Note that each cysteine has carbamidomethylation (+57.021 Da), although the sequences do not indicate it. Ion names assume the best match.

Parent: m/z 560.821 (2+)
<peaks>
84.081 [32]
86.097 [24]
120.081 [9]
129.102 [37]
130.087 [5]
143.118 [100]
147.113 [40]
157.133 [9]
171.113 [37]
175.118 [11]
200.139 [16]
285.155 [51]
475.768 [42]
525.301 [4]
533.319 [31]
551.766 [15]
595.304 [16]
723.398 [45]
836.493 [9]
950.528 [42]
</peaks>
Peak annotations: 147.11: y(1)+; 595.30: y(5)+; 723.40: y(6)+; 836.49: y(7)+; 950.53: y(8)+; 475.77: y(8)++; 525.30: y(9)++; 171.11: b(2)+; 285.16: b(3)+; 129.10: y(1)-H2O+; 130.09: y(1)-NH3+; 143.12: a(2)+; 84.08: Imm-K-NH3; 86.10: Imm-L/I; 120.08: Imm-F
Best match: AVNIKTEAFK 99%
Intensity explained: 86%
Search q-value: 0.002
Source protein: Glutaminase-asparaginase (ansB, Q88K39)
Neutral mass: 1119.627 Da
Residues the ladder does not order: T6-F9

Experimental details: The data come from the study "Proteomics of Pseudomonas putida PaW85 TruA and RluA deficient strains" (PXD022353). Species sampled: Pseudomonas putida KT2440. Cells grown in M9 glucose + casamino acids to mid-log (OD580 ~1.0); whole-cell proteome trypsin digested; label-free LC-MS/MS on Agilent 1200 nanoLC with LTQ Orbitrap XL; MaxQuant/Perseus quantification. Experimental condition: strain: PaW85 (KT2440 isogenic); material: whole cells; genotype: wild type; medium: M9 glucose + casamino acids; time: mid-log phase. Protease used: trypsin. MS/MS acquired on LTQ Orbitrap XL.